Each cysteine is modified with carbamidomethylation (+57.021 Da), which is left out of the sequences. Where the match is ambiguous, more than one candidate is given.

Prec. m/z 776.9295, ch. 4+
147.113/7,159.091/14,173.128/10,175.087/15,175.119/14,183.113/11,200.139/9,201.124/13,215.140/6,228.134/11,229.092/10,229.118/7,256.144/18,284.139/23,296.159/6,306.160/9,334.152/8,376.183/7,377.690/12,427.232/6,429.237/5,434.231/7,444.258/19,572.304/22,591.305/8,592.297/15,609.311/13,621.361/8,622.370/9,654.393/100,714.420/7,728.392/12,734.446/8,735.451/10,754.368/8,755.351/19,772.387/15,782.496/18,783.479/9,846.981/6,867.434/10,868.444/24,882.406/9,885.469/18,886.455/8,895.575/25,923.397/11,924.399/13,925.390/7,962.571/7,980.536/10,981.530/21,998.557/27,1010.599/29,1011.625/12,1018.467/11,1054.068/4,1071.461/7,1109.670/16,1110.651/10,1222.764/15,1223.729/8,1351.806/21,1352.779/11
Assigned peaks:
  175.12 y1
  444.26 y4
  654.39 y6
  782.50 y7
  895.58 y8
  1010.60 y9
  1109.67 y10
  1222.76 y11
  1351.81 y12
  846.98 y15 2+
  1054.07 y18 2+
  228.13 b2
  609.31 b5
  772.39 b6
  885.47 b7
  998.56 b8
  427.23 y4-NH3
  591.31 b5-H2O
  592.30 b5-NH3
  296.16 b5-H2O 2+
  754.37 b6-H2O
  755.35 b6-NH3
  377.69 b6-H2O 2+
  868.44 b7-NH3
  434.23 b7-H2O 2+
  980.54 b8-H2O
  981.53 b8-NH3
  200.14 a2
  201.12 int DL-CO
  229.09 int NN
  229.12 int DL
  256.14 int PW-CO
  284.14 int PW
  159.09 immonium W
Top candidate: QVMLHYLLPWMNNIELVDLKPLPTAR [99%]
Precursor mass error: +5.6 ppm; Source protein: Protein furry homolog-like (FRYL, O94915); Protein positions: 1303-1328; Neutral mass: 3103.689 Da; Stretches of unproven order: Q1-V2, M3-H5, P9-M11, N12-I14, P21-L22, P23-A25

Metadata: Sample species: Homo sapiens. Sample conditions: material: primary meningeal cells; extract: tryptic digest, total proteome. Enzyme used for proteolysis: trypsin. Spectra were acquired on Q Exactive HF.